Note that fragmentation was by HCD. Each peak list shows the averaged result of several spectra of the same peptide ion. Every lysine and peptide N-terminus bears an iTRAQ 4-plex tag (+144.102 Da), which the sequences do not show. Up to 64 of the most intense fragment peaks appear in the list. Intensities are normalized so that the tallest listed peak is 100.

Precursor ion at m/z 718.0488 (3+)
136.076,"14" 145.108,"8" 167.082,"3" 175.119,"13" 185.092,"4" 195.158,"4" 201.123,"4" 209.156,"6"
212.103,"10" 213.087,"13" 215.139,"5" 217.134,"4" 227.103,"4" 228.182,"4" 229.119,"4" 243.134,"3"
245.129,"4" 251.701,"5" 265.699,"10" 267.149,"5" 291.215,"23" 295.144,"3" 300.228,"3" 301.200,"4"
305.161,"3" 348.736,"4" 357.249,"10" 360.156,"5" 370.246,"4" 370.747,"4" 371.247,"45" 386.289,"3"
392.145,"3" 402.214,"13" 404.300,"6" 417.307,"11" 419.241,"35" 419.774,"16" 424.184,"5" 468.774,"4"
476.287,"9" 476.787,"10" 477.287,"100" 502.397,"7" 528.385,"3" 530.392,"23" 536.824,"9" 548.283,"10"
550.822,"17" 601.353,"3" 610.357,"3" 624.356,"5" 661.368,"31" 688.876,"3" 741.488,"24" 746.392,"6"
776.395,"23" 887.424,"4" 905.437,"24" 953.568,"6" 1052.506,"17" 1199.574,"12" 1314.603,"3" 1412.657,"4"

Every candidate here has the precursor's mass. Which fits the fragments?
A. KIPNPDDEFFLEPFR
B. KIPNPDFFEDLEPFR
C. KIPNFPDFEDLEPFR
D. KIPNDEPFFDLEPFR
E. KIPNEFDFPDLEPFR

B: KIPNPDFFEDLEPFR. Counting the matched b and y ions gives 16 for A, 22 for B, 17 for C, 13 for D and 13 for E.

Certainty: near certain, 99%
Fragment matches: cleaved tag 145.11, y1 175.12, internal PD-CO 185.09, internal DL-CO 201.12, b1 2+ 209.16, internal PN 212.10, internal PD 213.09, internal LE-CO 215.14, internal PF-CO 217.13, internal EP 227.10, internal DL 229.12, internal LE 243.13, internal PF 245.13, b2 2+ 265.70, internal FF-CO 267.15, internal FF 295.14, y2-NH3 305.16, internal PDF 360.16, b4 2+ 371.25, internal FED 392.15, y3-NH3 402.21, b1 417.31, y3 419.24, b5 2+ 419.77, internal FFE 424.18, b6-NH3 2+ 468.77, b6 2+ 477.29, a2 502.40, b2 530.39, y4 548.28, b7 2+ 550.82, b8 2+ 624.36, y5 661.37, b9 2+ 688.88, b4 741.49, b10 2+ 746.39, y6 776.40, y7-H2O 887.42, y7 905.44, b6 953.57, y8 1052.51, y9 1199.57, y10 1314.60